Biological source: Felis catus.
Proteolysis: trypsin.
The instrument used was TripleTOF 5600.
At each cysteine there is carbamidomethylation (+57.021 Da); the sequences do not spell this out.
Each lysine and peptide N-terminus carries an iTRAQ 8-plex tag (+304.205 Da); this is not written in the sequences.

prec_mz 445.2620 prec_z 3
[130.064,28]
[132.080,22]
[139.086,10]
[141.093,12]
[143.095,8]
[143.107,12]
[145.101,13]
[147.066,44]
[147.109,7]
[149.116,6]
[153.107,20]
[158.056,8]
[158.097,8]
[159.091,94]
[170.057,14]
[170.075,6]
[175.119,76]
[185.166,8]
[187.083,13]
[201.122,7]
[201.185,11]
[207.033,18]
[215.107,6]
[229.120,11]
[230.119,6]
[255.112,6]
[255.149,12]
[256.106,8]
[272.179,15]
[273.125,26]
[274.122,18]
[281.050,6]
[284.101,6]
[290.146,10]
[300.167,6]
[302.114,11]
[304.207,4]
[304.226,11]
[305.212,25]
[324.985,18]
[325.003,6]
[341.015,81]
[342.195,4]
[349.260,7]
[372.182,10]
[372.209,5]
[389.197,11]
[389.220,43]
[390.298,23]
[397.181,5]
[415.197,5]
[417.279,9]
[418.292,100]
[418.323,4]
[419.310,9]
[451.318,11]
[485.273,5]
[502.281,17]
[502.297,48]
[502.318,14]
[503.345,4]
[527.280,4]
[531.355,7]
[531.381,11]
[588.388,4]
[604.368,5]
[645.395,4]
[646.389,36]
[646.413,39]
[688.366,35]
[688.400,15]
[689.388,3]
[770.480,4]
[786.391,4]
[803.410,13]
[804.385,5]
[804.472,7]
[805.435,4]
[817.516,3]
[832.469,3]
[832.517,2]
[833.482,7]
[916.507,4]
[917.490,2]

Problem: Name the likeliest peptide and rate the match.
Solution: LLDWLVDR
Confidence in the match: 99%

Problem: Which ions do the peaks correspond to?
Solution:
418.292 b1
159.091 imm(W)
175.119 y1
502.297 y4
389.220 y3
646.413 b3
688.366 y5
305.212 intact tag
390.298 a1
803.410 y6
531.381 b2
290.146 y2
372.182 y3-NH3
415.197 int. LDW
485.273 y4-NH3
786.391 y6-NH3

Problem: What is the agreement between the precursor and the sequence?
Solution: The calculated m/z equals 445.2642; accordingly, the error equals -5.0 ppm.

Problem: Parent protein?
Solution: CDK5 regulatory subunit associated protein 3 (CDK5RAP3, A0ABI8AJ81), residues 16 to 23.

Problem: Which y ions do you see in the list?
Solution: y1, y2, y3, y4, y5 and y6.